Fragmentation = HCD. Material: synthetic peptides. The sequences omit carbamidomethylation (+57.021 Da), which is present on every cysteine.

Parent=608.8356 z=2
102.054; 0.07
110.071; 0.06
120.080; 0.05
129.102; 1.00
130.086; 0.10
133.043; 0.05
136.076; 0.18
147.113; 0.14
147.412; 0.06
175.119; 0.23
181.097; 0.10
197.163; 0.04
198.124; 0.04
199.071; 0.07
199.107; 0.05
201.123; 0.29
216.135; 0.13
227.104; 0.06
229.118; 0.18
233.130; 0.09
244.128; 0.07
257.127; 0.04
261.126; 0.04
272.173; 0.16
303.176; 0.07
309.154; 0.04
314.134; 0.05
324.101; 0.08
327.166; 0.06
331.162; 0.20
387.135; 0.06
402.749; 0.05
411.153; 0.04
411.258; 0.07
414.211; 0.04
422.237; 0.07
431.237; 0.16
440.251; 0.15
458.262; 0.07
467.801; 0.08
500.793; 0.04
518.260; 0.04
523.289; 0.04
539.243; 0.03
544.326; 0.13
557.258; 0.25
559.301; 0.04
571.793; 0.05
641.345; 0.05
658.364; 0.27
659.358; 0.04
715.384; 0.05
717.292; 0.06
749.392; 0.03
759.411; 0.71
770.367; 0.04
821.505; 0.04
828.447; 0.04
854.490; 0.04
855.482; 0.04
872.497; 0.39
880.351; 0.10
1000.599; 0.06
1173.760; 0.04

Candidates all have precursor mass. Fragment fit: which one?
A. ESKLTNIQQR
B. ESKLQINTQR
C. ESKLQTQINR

A; ESKLTNIQQR. Matches among the b and y ions: 11 for A, 8 for B and 6 for C.

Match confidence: 0.99
Peak identities: [(102.054, "a(1)"), (175.119, "y(1)"), (199.071, "b(2)-18"), (303.176, "y(2)"), (327.166, "b(3)-18"), (414.211, "y(3)-17"), (431.237, "y(3)"), (440.251, "b(4)-18"), (458.262, "b(4)"), (500.793, "y(8)^2+"), (544.326, "y(4)"), (559.301, "b(5)"), (641.345, "y(5)-17"), (658.364, "y(5)"), (759.411, "y(6)"), (854.490, "y(7)-18"), (855.482, "y(7)-17"), (872.497, "y(7)"), (1000.599, "y(8)")]